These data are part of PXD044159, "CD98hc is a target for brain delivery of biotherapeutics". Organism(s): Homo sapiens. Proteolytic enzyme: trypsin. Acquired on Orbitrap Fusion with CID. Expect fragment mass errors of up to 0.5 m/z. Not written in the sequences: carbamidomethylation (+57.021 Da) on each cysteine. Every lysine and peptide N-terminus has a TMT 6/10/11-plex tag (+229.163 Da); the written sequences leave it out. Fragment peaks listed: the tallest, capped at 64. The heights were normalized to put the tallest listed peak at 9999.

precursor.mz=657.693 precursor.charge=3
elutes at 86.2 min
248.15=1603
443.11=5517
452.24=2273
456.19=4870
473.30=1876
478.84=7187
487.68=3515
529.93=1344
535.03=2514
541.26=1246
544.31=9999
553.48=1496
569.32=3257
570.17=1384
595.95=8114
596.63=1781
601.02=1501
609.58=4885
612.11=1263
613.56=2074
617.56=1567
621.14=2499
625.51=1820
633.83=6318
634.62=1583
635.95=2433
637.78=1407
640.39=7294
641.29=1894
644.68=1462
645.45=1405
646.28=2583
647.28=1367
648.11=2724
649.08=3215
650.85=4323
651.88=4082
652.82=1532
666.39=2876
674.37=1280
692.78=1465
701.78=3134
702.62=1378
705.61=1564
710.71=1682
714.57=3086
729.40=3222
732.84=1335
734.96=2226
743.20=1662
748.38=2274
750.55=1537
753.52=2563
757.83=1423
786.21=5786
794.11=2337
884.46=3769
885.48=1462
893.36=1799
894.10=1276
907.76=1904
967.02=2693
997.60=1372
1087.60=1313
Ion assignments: 456.19 (y4); 569.32 (y5); 640.39 (y6); 753.52 (y7); 884.46 (y8); 443.11 (y8++); 997.60 (y9); 535.03 (y10++); 674.37 (b5); 487.68 (b8++); 1087.60 (b9); 544.31 (b9++); 609.58 (b10++); 666.39 (b11++); 701.78 (b12++); 478.84 (b8-H2O++); 601.02 (b10-H2O++); 570.17 (y5 iso1); 641.29 (y6 iso1)
Best match: ASQTGQTALMLAISHGR
Chance of being right: 0.99
PTMs: only the fixed ones | Molecular formula: C80[13C]4H144N25[15N]O26S | Calculated monoisotopic mass: 1970.0570 Da | Matched intensity: 40% | Bonds covered: 8 of 16 | Protein: KN motif and ankyrin repeat domain-containing protein 3 (KANK3, Q6NY19) | Protein's organism: Homo sapiens | Residues the ladder does not order: A1-G5, Q6-T7, S14-R17